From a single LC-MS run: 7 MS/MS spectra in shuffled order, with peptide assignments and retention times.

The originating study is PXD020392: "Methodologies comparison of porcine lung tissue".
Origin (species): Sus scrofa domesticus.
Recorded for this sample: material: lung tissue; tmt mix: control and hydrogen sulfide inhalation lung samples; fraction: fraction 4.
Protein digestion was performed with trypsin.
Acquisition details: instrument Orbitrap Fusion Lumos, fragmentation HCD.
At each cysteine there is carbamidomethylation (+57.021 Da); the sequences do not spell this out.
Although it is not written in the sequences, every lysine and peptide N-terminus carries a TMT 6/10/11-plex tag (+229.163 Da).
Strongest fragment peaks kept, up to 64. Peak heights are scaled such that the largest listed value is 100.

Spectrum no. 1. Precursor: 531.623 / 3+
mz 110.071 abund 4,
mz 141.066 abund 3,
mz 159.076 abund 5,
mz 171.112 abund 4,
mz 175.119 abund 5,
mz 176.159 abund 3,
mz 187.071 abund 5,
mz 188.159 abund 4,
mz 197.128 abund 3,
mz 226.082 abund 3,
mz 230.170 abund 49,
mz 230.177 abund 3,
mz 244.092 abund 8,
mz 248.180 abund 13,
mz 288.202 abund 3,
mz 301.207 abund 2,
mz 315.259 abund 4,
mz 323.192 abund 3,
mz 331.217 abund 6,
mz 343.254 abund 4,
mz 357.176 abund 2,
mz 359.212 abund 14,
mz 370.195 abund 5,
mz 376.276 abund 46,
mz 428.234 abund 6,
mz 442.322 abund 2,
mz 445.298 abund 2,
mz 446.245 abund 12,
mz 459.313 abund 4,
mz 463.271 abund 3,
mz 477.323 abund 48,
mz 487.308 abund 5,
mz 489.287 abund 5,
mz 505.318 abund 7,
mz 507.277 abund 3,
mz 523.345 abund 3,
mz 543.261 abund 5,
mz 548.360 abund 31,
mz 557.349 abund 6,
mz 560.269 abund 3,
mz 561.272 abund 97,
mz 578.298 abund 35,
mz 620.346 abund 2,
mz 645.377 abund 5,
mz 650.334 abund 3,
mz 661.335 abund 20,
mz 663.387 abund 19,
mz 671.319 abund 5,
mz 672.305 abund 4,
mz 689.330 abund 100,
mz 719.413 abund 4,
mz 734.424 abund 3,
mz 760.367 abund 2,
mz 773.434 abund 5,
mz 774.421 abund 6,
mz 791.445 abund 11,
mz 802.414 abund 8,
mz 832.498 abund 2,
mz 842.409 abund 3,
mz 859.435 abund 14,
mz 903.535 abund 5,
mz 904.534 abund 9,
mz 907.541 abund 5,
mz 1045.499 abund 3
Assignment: ESDQLGADATK (confidence 99%)
Assigned peaks: 376.276 y1+, 477.323 y2+, 548.360 y3+, 663.387 y4+, 734.424 y5+, 791.445 y6+, 904.534 y7+, 359.212 b1+, 446.245 b2+, 561.272 b3+, 689.330 b4+, 802.414 b5+, 859.435 b6+, 1045.499 b8+, 459.313 y2-H2O+, 645.377 y4-H2O+, 323.192 y4-H2O++, 773.434 y6-H2O+, 774.421 y6-NH3+, 428.234 b2-H2O+, 543.261 b3-H2O+, 671.319 b4-H2O+, 672.305 b4-NH3+, 842.409 b6-NH3+, 331.217 a1+, 661.335 a4+, 159.076 internal AD-CO, 171.112 internal LG, 187.071 internal AD, 244.092 internal DQ, 357.176 internal DQL, 230.170 whole tag
Elution time: 70.7 minutes

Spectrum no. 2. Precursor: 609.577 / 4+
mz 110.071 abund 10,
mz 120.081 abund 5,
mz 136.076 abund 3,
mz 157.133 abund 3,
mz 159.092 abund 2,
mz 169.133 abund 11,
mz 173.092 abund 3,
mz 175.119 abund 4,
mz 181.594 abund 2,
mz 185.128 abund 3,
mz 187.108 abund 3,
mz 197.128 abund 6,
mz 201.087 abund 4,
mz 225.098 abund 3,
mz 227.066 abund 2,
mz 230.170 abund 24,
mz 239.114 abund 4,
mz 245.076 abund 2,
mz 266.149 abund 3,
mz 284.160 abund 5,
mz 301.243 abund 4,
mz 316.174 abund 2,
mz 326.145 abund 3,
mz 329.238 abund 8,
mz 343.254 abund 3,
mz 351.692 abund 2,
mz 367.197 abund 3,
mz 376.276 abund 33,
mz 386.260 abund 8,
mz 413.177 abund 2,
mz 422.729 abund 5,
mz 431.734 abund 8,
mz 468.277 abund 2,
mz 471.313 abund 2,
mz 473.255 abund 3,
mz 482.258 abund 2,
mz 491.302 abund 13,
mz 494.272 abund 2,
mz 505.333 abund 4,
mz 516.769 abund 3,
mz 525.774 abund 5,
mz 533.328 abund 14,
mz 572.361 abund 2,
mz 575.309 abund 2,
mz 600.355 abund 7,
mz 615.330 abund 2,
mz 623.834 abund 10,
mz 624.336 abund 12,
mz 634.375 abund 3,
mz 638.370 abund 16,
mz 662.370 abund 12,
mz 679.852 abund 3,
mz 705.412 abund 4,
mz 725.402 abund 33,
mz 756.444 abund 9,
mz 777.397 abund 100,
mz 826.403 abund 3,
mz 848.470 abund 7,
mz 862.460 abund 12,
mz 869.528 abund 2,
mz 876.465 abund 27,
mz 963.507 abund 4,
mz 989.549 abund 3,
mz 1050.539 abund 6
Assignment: VGFEDVIAEPVSTHSFDK (confidence 99%)
Assigned peaks: 376.276 y1+, 491.302 y2+, 638.370 y3+, 725.402 y4+, 862.460 y5+, 431.734 y5++, 963.507 y6+, 482.258 y6++, 1050.539 y7+, 525.774 y7++, 575.309 y8++, 623.834 y9++, 329.238 b1+, 386.260 b2+, 533.328 b3+, 662.370 b4+, 777.397 b5+, 876.465 b6+, 989.549 b7+, 422.729 y5-H2O++, 473.255 y6-H2O++, 516.769 y7-H2O++, 301.243 a1+, 505.333 a3+, 634.375 a4+, 848.470 a6+, 157.133 internal IA-CO, 169.133 internal PV-CO, 173.092 internal AE-CO, 185.128 internal IA, 187.108 internal VS, 197.128 internal PV, 201.087 internal AE, 225.098 internal HS, 227.066 internal ED-H2O, 239.114 internal TH, 245.076 internal ED, 266.149 internal PVS-H2O, 284.160 internal PVS, 326.145 internal STH, 413.177 internal STHS, 110.071 imm. H, 120.081 imm. F, 230.170 whole tag, 624.336 y9++ 13C
Elution time: 135.2 minutes

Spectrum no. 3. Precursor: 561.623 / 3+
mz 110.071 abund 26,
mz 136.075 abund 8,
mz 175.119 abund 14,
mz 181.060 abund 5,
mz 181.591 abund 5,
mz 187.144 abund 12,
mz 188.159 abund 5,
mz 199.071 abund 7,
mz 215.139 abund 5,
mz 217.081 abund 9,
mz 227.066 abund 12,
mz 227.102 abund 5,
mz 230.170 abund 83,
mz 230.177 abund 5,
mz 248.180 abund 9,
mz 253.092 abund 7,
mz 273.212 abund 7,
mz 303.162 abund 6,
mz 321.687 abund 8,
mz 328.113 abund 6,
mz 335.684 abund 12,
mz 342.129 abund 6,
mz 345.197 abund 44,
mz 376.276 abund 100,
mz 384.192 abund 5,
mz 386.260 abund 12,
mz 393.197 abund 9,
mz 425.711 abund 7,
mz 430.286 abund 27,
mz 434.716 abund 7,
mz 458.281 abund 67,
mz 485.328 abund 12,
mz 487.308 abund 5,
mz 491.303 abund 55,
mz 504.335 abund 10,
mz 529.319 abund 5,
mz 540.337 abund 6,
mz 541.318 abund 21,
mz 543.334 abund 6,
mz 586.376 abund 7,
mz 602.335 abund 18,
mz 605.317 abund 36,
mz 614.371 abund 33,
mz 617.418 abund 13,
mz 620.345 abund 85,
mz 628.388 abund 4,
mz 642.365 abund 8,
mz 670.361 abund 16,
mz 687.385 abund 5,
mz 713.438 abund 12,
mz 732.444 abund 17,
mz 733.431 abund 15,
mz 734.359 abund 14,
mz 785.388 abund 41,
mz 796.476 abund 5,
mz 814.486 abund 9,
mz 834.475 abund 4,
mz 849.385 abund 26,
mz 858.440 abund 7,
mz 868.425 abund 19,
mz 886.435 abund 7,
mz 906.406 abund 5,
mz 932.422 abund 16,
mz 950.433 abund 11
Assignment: DIM(ox)EDTIEDK (confidence 99%)
Assigned peaks: 376.276 y1+, 491.303 y2+, 620.345 y3+, 733.431 y4+, 834.475 y5+, 345.197 b1+, 458.281 b2+, 605.317 b3+, 734.359 b4+, 849.385 b5+, 950.433 b6+, 602.335 y3-H2O+, 541.318 b3-CH4SO+, 670.361 b4-CH4SO+, 785.388 b5-CH4SO+, 886.435 b6-CH4SO+, 932.422 b6-H2O+, 430.286 a2+, 187.144 internal TI-CO, 199.071 internal DT-H2O, 215.139 internal TI, 217.081 internal DT, 230.170 whole tag
Likely also present: GVVEVTHDLQK (3+), giving 386.260 b2+, 485.328 b3+, 504.335 y2+, 614.371 b4+, 617.418 y3+, 713.438 b5+, 732.444 y4+, 814.486 b6+
Elution time: 93.6 minutes

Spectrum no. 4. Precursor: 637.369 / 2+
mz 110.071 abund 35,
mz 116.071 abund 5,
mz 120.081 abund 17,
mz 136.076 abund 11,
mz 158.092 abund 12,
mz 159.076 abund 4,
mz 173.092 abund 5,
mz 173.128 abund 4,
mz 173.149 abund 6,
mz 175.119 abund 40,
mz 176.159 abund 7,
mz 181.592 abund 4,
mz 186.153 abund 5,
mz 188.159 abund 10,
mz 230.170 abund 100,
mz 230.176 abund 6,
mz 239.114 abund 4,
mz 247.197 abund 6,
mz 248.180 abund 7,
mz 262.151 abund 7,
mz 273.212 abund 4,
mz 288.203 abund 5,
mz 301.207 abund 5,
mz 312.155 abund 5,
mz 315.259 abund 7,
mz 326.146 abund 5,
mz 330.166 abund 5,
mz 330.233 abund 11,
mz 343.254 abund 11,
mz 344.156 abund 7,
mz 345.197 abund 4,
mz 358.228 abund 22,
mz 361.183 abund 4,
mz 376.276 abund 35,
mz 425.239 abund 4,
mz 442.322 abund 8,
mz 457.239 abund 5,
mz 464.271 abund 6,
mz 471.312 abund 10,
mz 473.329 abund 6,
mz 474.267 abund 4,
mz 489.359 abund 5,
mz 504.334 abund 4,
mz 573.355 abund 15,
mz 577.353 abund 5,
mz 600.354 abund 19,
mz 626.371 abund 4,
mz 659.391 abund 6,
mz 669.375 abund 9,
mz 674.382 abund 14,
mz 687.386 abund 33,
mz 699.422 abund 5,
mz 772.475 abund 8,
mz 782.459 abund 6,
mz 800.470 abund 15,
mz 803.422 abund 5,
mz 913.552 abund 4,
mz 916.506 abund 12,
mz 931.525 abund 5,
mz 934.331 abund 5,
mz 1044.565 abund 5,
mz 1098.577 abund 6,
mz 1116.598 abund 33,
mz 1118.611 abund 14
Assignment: QLESILGER (confidence 99%)
Assigned peaks: 175.119 y1+, 361.183 y3+, 474.267 y4+, 674.382 y6+, 803.422 y7+, 916.506 y8+, 358.228 b1+, 471.312 b2+, 600.354 b3+, 687.386 b4+, 800.470 b5+, 913.552 b6+, 158.092 y1-NH3+, 344.156 y3-NH3+, 457.239 y4-NH3+, 669.375 b4-H2O+, 782.459 b5-H2O+, 330.233 a1+, 659.391 a4+, 772.475 a5+, 312.155 internal LES-H2O, 330.166 internal LES, 230.170 whole tag
Elution time: 112.6 minutes

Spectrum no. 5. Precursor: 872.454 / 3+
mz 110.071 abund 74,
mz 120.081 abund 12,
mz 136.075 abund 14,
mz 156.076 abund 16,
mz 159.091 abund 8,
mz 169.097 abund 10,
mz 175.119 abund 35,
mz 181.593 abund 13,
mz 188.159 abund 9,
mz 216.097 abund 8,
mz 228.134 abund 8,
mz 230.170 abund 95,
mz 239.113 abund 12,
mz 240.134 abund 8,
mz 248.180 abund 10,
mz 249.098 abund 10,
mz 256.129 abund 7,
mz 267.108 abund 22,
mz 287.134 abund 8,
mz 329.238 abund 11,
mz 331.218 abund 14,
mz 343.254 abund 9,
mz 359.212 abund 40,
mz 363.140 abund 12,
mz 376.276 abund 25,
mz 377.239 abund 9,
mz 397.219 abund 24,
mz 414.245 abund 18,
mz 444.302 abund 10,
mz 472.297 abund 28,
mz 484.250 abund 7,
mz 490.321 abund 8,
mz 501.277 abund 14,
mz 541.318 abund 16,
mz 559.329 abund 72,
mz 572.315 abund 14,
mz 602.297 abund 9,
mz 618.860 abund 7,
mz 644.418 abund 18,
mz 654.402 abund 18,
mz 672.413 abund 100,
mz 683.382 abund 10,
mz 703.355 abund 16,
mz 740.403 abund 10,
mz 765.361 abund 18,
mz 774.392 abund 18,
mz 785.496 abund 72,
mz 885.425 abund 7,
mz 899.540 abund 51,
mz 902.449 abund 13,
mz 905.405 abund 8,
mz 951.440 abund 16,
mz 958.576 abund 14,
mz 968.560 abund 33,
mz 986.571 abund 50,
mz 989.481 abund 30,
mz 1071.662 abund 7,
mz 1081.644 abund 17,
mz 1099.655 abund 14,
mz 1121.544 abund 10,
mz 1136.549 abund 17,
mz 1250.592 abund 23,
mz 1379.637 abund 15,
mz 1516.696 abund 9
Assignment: EISLLNSIHENFSQAMASPAAR (confidence 99%)
Assigned peaks: 175.119 y1+, 414.245 y4+, 501.277 y5+, 572.315 y6+, 703.355 y7+, 774.392 y8+, 902.449 y9+, 989.481 y10+, 1136.549 y11+, 1250.592 y12+, 1379.637 y13+, 1516.696 y14+, 359.212 b1+, 472.297 b2+, 559.329 b3+, 672.413 b4+, 785.496 b5+, 899.540 b6+, 986.571 b7+, 1099.655 b8+, 618.860 b9++, 683.382 b10++, 740.403 b11++, 397.219 y4-NH3+, 484.250 y5-NH3+, 885.425 y9-NH3+, 541.318 b3-H2O+, 654.402 b4-H2O+, 968.560 b7-H2O+, 1081.644 b8-H2O+, 331.218 a1+, 444.302 a2+, 644.418 a4+, 958.576 a7+, 1071.662 a8+, 169.097 internal PA, 216.097 internal SQ, 228.134 internal LN, 239.113 internal HE-CO, 240.134 internal PAA, 249.098 internal HE-H2O, 256.129 internal ASP, 267.108 internal HE, 287.134 internal SQA, 110.071 imm. H, 120.081 imm. F, 230.170 whole tag
Elution time: 146.2 minutes

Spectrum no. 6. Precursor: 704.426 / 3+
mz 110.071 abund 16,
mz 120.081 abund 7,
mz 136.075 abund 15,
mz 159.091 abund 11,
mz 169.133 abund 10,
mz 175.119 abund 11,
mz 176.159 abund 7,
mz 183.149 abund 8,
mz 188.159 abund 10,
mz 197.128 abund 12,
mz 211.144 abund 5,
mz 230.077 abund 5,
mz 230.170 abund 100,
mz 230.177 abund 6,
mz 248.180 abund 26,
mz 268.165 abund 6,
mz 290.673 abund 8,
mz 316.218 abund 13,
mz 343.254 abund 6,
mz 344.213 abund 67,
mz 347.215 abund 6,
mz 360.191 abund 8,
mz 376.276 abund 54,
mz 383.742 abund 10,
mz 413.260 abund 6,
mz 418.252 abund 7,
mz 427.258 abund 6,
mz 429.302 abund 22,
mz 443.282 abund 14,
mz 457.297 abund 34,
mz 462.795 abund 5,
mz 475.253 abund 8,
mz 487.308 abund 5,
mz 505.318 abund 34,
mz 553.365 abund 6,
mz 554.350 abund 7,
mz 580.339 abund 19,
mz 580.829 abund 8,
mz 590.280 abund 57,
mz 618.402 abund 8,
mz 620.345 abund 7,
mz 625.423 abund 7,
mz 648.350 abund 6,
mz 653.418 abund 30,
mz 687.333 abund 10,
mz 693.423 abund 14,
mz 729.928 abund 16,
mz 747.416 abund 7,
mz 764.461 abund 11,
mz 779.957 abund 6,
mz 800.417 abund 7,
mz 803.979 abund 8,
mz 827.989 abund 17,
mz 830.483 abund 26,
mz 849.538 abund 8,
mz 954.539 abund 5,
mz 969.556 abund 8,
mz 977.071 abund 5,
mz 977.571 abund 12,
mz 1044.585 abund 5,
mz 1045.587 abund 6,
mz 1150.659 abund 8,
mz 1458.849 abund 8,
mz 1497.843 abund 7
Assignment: NLPVPVYLRPLDEK (confidence 99%)
Assigned peaks: 376.276 y1+, 505.318 y2+, 620.345 y3+, 830.483 y5+, 1458.849 y10+, 729.928 y10++, 827.989 y12++, 344.213 b1+, 457.297 b2+, 554.350 b3+, 653.418 b4+, 849.538 b6+, 803.979 b12++, 487.308 y2-H2O+, 969.556 y6-NH3+, 316.218 a1+, 429.302 a2+, 625.423 a4+, 169.133 internal PV-CO, 183.149 internal LP-CO, 197.128 internal PV, 211.144 internal LP, 360.191 internal PVY, 136.075 imm. Y, 230.170 whole tag
Likely also present: NVHLAPGWLM(ox)QLEK (3+), giving 443.282 b2+, 580.339 b3+, 618.402 y3+, 693.423 b4+, 764.461 b5+
Elution time: 134.9 minutes

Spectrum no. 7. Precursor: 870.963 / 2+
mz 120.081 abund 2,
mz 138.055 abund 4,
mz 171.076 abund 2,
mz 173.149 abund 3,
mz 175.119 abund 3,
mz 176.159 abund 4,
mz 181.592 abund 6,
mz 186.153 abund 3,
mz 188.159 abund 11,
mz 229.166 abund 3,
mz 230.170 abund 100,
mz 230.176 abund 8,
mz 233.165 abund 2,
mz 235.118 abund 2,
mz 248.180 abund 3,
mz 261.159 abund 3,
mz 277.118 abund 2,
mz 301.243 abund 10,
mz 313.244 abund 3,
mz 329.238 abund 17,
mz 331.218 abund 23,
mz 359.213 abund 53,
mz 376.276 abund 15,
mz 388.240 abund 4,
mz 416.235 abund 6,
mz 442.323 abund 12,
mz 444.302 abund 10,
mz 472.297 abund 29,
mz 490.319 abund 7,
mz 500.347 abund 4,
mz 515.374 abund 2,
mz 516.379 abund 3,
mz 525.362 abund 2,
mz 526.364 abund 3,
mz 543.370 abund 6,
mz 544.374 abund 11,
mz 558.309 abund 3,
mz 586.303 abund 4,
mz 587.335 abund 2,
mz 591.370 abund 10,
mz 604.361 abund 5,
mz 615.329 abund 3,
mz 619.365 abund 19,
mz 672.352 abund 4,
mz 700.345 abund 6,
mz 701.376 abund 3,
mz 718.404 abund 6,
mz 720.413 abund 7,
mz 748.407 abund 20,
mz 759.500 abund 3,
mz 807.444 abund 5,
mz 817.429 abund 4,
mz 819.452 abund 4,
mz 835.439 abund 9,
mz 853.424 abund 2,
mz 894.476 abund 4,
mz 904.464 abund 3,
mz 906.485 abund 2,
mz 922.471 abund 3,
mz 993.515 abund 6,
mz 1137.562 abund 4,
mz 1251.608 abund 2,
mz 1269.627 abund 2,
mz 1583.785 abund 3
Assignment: ELFESSTNNNK (confidence 99%)
Assigned peaks: 376.276 y1+, 490.319 y2+, 604.361 y3+, 718.404 y4+, 819.452 y5+, 906.485 y6+, 993.515 y7+, 1269.627 y9+, 359.213 b1+, 472.297 b2+, 619.365 b3+, 748.407 b4+, 835.439 b5+, 922.471 b6+, 1137.562 b8+, 1251.608 b9+, 587.335 y3-NH3+, 701.376 y4-NH3+, 817.429 b5-H2O+, 904.464 b6-H2O+, 331.218 a1+, 444.302 a2+, 591.370 a3+, 720.413 a4+, 807.444 a5+, 894.476 a6+, 233.165 internal LF-CO, 261.159 internal LF, 277.118 internal FE, 120.081 imm. F, 230.170 whole tag
Elution time: 90.0 minutes